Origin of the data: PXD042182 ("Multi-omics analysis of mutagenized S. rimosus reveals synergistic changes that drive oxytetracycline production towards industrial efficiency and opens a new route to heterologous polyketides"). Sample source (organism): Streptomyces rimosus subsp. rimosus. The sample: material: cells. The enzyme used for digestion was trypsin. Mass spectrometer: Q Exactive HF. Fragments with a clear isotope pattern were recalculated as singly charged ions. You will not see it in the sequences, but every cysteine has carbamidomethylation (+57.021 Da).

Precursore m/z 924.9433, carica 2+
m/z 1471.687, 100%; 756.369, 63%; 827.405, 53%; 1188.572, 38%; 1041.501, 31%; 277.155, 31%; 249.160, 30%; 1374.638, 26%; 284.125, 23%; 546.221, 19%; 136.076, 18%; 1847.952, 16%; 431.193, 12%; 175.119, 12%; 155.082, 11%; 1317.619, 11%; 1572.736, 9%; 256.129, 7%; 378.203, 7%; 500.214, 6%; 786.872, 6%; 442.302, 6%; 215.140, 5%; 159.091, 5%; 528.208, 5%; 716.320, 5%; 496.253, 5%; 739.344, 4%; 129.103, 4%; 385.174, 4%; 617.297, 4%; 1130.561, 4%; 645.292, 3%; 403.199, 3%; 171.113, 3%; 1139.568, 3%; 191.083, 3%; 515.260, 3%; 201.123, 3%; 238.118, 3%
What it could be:
1. YLTPGEFDVAPYSFSR [99%]
Molecular formula: C87H121N19O26; Calculated mass: 1847.8730 Da; Explained intensity: 88%; Protein: Monoacyl phosphatidylinositol tetramannoside-binding protein LpqW (SRIMR7_23100, A0ABY3Z419); Measured neutral mass: 1847.872 Da
Explained peaks:
  1471.69 y13
  756.37 y6
  827.41 y7
  1188.57 y10
  1041.50 y9
  277.16 b2
  249.16 a2
  1374.64 y12
  284.13 internal PGE
  546.22 internal PGEFD
  136.08 Imm-Y
  431.19 internal PGEF
  175.12 y1
  155.08 internal PG
  1317.62 y11
  1572.74 y14
  256.13 internal TPG
  378.20 b3
  786.87 y14^2+
  215.14 internal LT
  496.25 y4
  739.34 y6-NH3
  385.17 internal TPGE
  645.29 internal PGEFDV
  171.11 internal VA
  238.12 internal TPG-H2O